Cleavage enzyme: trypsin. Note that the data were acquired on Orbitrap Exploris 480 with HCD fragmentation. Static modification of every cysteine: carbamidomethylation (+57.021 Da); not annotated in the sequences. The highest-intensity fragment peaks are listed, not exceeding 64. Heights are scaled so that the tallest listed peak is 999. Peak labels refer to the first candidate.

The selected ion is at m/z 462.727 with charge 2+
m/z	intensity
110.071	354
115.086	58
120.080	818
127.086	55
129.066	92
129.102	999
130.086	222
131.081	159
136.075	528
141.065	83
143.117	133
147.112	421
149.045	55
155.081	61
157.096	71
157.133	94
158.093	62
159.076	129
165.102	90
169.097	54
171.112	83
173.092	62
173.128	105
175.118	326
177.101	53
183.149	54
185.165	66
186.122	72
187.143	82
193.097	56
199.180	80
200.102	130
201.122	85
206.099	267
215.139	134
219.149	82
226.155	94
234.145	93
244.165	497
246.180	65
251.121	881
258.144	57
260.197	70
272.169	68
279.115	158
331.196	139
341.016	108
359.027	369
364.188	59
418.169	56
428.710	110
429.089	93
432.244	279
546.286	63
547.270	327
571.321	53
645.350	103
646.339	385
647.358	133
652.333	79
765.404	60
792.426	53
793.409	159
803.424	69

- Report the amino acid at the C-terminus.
  K, that is, lysine.

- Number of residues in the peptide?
  Its length is 8 residues.

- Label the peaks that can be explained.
  * 147.11 = y1
* 244.17 = y2
* 331.20 = y3
* 432.24 = y4
* 547.27 = y5
* 646.34 = y6
* 793.41 = y7
* 279.12 = b2
* 129.10 = y1-18
* 130.09 = y1-17
* 226.16 = y2-18
* 251.12 = a2
* 120.08 = imm F

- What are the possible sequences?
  {"MFVN[Deamidated]TSPK": 0.99}

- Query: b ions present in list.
  b2.

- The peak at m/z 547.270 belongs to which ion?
  Ion y5 is the peak at m/z 547.270: the last 5 residues (NTSPK), charge 1+.